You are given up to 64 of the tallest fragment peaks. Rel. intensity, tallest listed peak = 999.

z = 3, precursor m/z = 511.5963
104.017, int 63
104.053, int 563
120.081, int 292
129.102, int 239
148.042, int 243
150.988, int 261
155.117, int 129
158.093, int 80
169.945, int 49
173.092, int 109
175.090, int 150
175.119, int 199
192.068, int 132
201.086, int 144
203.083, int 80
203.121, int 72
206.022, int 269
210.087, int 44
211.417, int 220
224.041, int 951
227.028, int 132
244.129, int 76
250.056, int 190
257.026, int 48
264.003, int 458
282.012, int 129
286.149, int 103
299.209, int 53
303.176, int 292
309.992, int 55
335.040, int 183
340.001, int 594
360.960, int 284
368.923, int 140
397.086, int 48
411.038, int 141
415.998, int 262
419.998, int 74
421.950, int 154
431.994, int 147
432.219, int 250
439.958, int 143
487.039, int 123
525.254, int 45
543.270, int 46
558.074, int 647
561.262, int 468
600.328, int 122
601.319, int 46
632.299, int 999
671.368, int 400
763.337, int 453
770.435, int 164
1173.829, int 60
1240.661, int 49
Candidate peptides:
  VKAETAAVMAEEQR (99%)
Elemental formula: C63H109N19O23S; Calculated monoisotopic mass: 1531.7664 Da; Error: +0.4 ppm; Backbone bonds with an ion: 9 of 13; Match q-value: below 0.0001; Source protein: Phage shock protein A homolog (ydjF, P54617); Organism: Bacillus subtilis; Observed mass: 1531.767 Da
Explained peaks: y1 at 175.119; y2 at 303.176; y3 at 432.219; y4 at 561.262; y5 at 632.299; y6 at 763.337; b3 at 299.209; b6 at 600.328; b7 at 671.368; b8 at 770.435; y1-NH3 at 158.093; y2-NH3 at 286.149; internal-TAA at 244.129; Imm-M at 104.053

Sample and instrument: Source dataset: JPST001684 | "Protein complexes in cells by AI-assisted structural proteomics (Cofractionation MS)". Species: Bacillus subtilis subsp. subtilis str. 168. Conditions of this sample: strain: 168. Digestion of the proteins employed trypsin. Spectra from Q Exactive.